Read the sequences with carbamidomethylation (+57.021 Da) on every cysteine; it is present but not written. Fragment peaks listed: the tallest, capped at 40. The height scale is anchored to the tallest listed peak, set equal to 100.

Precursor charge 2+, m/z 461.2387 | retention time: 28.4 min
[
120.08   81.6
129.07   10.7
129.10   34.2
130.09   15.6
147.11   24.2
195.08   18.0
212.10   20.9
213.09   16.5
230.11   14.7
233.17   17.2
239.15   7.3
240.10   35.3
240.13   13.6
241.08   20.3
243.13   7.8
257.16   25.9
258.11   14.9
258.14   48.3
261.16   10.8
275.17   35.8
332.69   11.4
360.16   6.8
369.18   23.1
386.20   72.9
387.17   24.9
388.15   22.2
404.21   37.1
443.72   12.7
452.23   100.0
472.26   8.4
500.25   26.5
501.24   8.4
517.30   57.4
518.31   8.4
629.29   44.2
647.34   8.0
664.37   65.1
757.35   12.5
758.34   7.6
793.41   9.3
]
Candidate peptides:
#1 QEFLEQK (0.99)
PTMs: none; Calculated monoisotopic mass: 920.4603 Da; Precursor mass error: +2.7 ppm; Cleavages seen: 6 of 6; Source protein: Charged multivesicular body protein 4a (CHMP4A, Q9BY43); Protein positions: 37-43; Observed mass: 920.463 Da
Marked peaks:
mz,ion
147.11,y1+
275.17,y2+
404.21,y3+
517.30,y4+
664.37,y5+
332.69,y5++
793.41,y6+
258.11,b2+
129.10,y1-H2O+
130.09,y1-NH3+
257.16,y2-H2O+
258.14,y2-NH3+
386.20,y3-H2O+
647.34,y5-NH3+
240.10,b2-H2O+
241.08,b2-NH3+
387.17,b3-H2O+
388.15,b3-NH3+
500.25,b4-H2O+
629.29,b5-H2O+
757.35,b6-H2O+
230.11,a2+
452.23,p-H2O++
233.17,internal FL-CO
243.13,internal LE
261.16,internal FL
120.08,F immonium

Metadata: Organism of origin: Homo sapiens. The digestion used trypsin. Peptide fragmentation: HCD.